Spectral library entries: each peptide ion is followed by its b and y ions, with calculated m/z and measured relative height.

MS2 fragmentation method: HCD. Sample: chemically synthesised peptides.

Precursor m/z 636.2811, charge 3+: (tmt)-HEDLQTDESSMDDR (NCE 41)
175.119 ... 35 <y1>, 184.118 ... 4 <b1^2+>, 248.639 ... 7 <b2^2+>, 290.146 ... 41 <y2>,
306.153 ... 68 <b3^2+>, 362.695 ... 7 <b4^2+>, 367.229 ... 24 <b1>, 405.173 ... 6 <y3>,
426.724 ... 4 <b5^2+>, 496.272 ... 13 <b2>, 536.213 ... 5 <y4>, 611.299 ... 100 <b3>,
623.245 ... 11 <y5>, 710.277 ... 21 <y6>, 724.383 ... 21 <b4>, 839.320 ... 14 <y7>,
852.441 ... 6 <b5>, 954.347 ... 10 <y8>, 1055.395 ... 10 <y9>, 1068.516 ... 1 <b7>

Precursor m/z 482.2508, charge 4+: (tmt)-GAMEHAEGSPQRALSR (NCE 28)
175.119 ... 3 <y1>, 262.151 ... 2 <y2>, 358.229 ... 3 <b2>, 378.189 ... 67 <b5^2+>,
413.708 ... 24 <b6^2+>, 436.897 ... 31 <y12^3+>, 446.272 ... 4 <y4>, 457.762 ... 2 <y8^2+>,
479.911 ... 3 <y13^3+>, 486.273 ... 35 <y9^2+>, 489.269 ... 9 <b3>, 494.244 ... 3 <b12^3+>,
506.740 ... 2 <b8^2+>, 517.923 ... 2 <b13^3+>, 550.256 ... 7 <b9^2+>, 550.794 ... 61 <y10^2+>,
555.617 ... 2 <b14^3+>, 584.628 ... 4 <b15^3+>, 586.313 ... 100 <y11^2+>, 618.312 ... 44 <b4>,
654.842 ... 9 <y12^2+>, 719.363 ... 1 <y13^2+>

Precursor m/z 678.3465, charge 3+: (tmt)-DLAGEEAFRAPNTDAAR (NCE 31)
175.119 ... 21 <y1>, 317.193 ... 58 <y3>, 345.197 ... 11 <b1>, 372.685 ... 5 <y7^2+>,
458.281 ... 3 <b2>, 529.318 ... 7 <b3>, 533.268 ... 2 <y5>, 586.340 ... 5 <b4>,
595.307 ... 34 <y11^2+>, 609.819 ... 22 <b9^2+>, 645.338 ... 9 <b10^2+>, 659.829 ... 28 <y12^2+>,
715.382 ... 21 <b5>, 744.363 ... 24 <y7>, 750.886 ... 6 <b12^2+>, 752.861 ... 2 <y14^2+>,
788.379 ... 8 <y15^2+>, 801.410 ... 2 <b13^2+>, 815.401 ... 17 <y8>, 844.425 ... 21 <b6>,
844.921 ... 19 <y16^2+>, 858.923 ... 100 <b14^2+>, 894.442 ... 16 <b15^2+>, 915.462 ... 11 <b7>,
929.960 ... 20 <b16^2+>, 1062.531 ... 2 <b8>

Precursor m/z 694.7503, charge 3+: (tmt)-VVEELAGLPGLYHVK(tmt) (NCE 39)
306.705 ... 47 <y3^2+>, 329.239 ... 21 <b1>, 376.276 ... 92 <y1>, 388.237 ... 19 <y4^2+>,
428.307 ... 17 <b2>, 444.779 ... 6 <y5^2+>, 473.290 ... 9 <y6^2+>, 475.344 ... 99 <y2>,
521.816 ... 78 <y7^2+>, 557.350 ... 17 <b3>, 578.358 ... 3 <y8^2+>, 606.869 ... 1 <y9^2+>,
612.403 ... 68 <y3>, 686.392 ... 61 <b4>, 775.466 ... 28 <y4>, 799.476 ... 37 <b5>,
804.453 ... 2 <b13^2+>, 870.513 ... 28 <b6>, 888.550 ... 4 <y5>, 927.535 ... 100 <b7>,
945.572 ... 10 <y6>, 1040.619 ... 36 <b8>, 1042.625 ... 38 <y7>, 1194.693 ... 4 <b10>,
1212.730 ... 2 <y9>, 1307.777 ... 2 <b11>, 1470.841 ... 2 <b12>